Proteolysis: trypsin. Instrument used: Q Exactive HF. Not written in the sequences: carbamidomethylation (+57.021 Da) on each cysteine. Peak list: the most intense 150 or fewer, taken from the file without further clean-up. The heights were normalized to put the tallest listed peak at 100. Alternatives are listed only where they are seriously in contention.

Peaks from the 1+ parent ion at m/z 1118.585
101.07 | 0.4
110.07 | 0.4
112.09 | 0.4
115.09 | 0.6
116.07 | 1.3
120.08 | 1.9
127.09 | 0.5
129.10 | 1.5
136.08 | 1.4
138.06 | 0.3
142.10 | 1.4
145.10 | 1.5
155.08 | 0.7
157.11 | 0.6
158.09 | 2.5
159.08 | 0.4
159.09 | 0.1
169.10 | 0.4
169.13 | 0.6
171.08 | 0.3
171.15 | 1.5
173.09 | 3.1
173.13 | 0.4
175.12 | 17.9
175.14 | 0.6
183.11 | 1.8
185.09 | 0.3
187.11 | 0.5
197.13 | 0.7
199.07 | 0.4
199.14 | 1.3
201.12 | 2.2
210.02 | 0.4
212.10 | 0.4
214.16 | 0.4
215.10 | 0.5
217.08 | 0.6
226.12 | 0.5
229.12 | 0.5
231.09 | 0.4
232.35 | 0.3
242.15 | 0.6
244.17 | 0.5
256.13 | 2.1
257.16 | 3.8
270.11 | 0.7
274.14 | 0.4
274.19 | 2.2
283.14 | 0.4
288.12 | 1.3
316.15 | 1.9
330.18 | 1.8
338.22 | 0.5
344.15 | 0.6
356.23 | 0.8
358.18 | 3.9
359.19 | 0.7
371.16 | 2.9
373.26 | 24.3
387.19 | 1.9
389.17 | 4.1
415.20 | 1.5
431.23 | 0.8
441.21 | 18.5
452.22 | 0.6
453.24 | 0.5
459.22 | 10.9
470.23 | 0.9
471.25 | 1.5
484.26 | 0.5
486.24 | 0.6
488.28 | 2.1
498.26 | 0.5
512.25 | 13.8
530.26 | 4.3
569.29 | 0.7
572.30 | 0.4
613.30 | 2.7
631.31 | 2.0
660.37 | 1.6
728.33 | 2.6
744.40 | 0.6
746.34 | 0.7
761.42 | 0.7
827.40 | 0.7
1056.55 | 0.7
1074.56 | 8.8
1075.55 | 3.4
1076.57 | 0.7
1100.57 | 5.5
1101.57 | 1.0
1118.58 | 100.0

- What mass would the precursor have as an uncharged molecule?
  (m/z − 1.00728) × 1 = 1117.578 Da.

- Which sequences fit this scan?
  [-17.0265]-QFVTATDVVR
Posterior probability: 0.99

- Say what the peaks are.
  1118.58 precursor, 373.26 y3, 175.12 y1, 512.25 b5-H2O, 459.22 b4, 1100.57 precursor-H2O, 530.26 b5, 389.17 internal TATD, 358.18 b3, 173.09 internal TA, 613.30 b6-H2O, 728.33 b7-H2O, 274.19 y2, 201.12 internal VT, 488.28 y4, 256.13 internal TAT-H2O, 631.31 b6, 316.15 internal TDV, 387.19 internal ATDV, 120.08 immonium F, 330.18 a3, 183.11 internal VT-H2O, 660.37 y6, 171.15 internal VV-CO, 145.10 internal TA-CO, 288.12 internal ATD, 199.14 internal VV, 431.23 a4, 746.34 b7, 155.08 internal TA-H2O, 761.42 y7, 270.11 internal ATD-H2O, 827.40 b8-H2O, 157.11 y1-H2O, 217.08 internal TD, 744.40 y7-NH3, 215.10 internal DV, 187.11 internal DV-CO, 101.07 immonium Q, 274.14 internal TAT, 572.30 y5-NH3, 173.13 internal VT-CO, 199.07 internal TD-H2O, 112.09 immonium R-NH3

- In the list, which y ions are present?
  y1, y2, y3, y4, y6 and y7.

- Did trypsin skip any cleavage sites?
  No missed cleavages.